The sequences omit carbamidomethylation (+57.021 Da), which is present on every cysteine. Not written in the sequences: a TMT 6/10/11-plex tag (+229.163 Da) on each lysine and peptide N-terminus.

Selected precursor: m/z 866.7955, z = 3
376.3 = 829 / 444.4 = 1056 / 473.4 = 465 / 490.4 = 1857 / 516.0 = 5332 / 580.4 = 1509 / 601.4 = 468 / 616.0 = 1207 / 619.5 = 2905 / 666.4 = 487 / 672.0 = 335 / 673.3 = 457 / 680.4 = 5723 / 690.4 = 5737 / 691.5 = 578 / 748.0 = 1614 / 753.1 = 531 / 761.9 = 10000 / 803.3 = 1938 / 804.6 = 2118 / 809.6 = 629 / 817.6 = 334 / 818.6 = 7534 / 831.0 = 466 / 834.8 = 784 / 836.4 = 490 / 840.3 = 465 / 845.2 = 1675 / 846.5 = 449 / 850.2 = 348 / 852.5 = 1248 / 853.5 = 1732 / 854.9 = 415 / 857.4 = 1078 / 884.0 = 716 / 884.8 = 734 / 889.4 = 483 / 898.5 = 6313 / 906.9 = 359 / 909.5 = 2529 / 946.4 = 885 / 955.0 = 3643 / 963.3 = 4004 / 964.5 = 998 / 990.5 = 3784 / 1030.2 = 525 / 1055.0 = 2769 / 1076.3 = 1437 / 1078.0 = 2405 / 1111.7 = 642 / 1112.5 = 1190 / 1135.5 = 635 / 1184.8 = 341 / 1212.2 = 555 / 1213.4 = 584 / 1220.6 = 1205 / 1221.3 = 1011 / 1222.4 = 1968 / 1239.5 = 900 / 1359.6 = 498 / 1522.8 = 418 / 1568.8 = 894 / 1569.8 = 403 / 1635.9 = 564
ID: VDKNDEAEYICIAENK
Estimated probability: 0.99
Runners-up: none in contention
PTMs: only the fixed ones
Molecular formula: C104[13C]12H187N24[15N]3O37S
Backbone bonds with an ion: 13 of 15
From protein: Neural cell adhesion molecule 1 (NCAM1, P13591)
Organism: Homo sapiens
Neutral mass: 2597.365 Da
Order not fixed by the main ion series: K3-D5
Peak assignments: 376.3: y1, 490.4: y2, 619.5: y3, 690.4: y4, 803.3: y5, 963.3: y6, 1076.3: y7, 1239.5: y8, 1568.8: y11, 1078.0: y14 2+, 1135.5: y15 2+, 444.4: b2, 516.0: b5 2+, 580.4: b6 2+, 616.0: b7 2+, 1359.6: b8, 680.4: b8 2+, 1522.8: b9, 761.9: b9 2+, 1635.9: b10, 818.6: b10 2+, 898.5: b11 2+, 955.0: b12 2+, 990.5: b13 2+, 1055.0: b14 2+, 1112.5: b15 2+, 601.4: y3-H2O, 673.3: y4-NH3, 889.4: b11-H2O 2+, 691.5: y4 isotope, 1569.8: y11 isotope

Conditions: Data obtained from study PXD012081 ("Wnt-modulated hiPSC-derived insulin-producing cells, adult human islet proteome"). The sample originates from Homo sapiens. Conditions of this sample: run type: fraction series; material: hiPSC-derived pancreatic endocrine cells and adult pancreatic islets (mixed in TMT pool); extract: basic pH reversed-phase peptide fraction. Enzyme used for proteolysis: trypsin. These are CID spectra acquired on Orbitrap Fusion. MS2 resolution: low (0.5 m/z tolerance).